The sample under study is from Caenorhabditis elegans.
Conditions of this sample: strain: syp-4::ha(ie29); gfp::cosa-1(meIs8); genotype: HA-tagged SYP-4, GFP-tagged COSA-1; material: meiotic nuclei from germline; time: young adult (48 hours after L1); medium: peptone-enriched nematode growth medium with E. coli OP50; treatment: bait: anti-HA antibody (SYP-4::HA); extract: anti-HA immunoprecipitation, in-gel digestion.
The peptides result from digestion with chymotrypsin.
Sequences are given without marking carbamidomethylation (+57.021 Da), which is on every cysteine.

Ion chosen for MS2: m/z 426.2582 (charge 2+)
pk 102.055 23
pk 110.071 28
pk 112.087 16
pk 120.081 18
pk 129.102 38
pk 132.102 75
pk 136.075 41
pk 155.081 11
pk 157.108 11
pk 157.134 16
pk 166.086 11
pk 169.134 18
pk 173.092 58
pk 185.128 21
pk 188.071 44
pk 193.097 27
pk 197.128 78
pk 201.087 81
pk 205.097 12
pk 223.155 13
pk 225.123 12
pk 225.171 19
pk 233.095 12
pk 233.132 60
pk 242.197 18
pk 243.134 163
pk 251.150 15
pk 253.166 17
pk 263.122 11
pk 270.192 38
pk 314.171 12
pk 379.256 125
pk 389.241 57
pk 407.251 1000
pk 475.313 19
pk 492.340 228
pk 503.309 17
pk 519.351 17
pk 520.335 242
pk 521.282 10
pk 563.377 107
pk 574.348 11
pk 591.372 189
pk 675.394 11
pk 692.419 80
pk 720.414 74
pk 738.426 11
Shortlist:
- RLHIAEL: confident
Chemical formula: C38H66N12O10; Calculated mass: 850.5025 Da; Intensity explained: 85%; Bond coverage: 5 of 6; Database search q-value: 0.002; From protein: Synaptonemal complex protein 4 (syp-4, Q9N5K3); Taxon: Caenorhabditis elegans; Peptide ends: one end was not made by the enzyme
Identified fragments:
* 132.102 = y1
* 270.192 = b2
* 407.251 = b3
* 520.335 = b4
* 591.372 = b5
* 720.414 = b6
* 243.134 = y2-H2O
* 314.171 = y3-H2O
* 253.166 = b2-NH3
* 389.241 = b3-H2O
* 503.309 = b4-NH3
* 574.348 = b5-NH3
* 242.197 = a2
* 379.256 = a3
* 492.340 = a4
* 563.377 = a5
* 692.419 = a6
* 157.134 = internal IA-CO
* 173.092 = internal AE-CO
* 185.128 = internal IA
* 201.087 = internal AE
* 223.155 = internal LH-CO
* 251.150 = internal LH
* 102.055 = imm(E)
* 110.071 = imm(H)
* 112.087 = imm(R-NH3)